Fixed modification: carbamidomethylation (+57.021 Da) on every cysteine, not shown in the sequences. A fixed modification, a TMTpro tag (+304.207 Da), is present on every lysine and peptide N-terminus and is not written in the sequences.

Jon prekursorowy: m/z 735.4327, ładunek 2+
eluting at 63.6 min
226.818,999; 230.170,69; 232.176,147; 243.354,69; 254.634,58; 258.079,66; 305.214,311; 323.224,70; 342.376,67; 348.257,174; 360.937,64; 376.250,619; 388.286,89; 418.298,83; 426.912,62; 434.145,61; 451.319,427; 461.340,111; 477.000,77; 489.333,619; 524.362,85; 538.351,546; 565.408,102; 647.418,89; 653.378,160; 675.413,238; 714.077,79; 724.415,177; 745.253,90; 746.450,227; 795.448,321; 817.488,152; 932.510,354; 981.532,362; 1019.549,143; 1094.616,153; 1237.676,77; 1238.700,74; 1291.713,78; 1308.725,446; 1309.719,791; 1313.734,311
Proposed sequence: AIWAADSK
Posterior probability: 99%
Monoisotopic mass: 1468.8535 Da
Error: -1.8 ppm
Share of listed intensity explained: 56%
Bond coverage: 7 of 7
Order taken from the database: none
Ion assignments:
| m/z | ion |
|---|---|
| 376.250 | b1 |
| 489.333 | b2 |
| 538.351 | y2 |
| 451.319 | y1 |
| 981.532 | y6 |
| 932.510 | b6 |
| 795.448 | y5 |
| 305.214 | whole tag |
| 675.413 | b3 |
| 746.450 | b4 |
| 724.415 | y4 |
| 348.257 | a1 |
| 653.378 | y3 |
| 1094.616 | y7 |
| 817.488 | b5 |
| 1019.549 | b7 |
| 461.340 | a2 |
| 647.418 | a3 |

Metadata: Protein digestion was performed with trypsin. MS instrument: Orbitrap Fusion Lumos.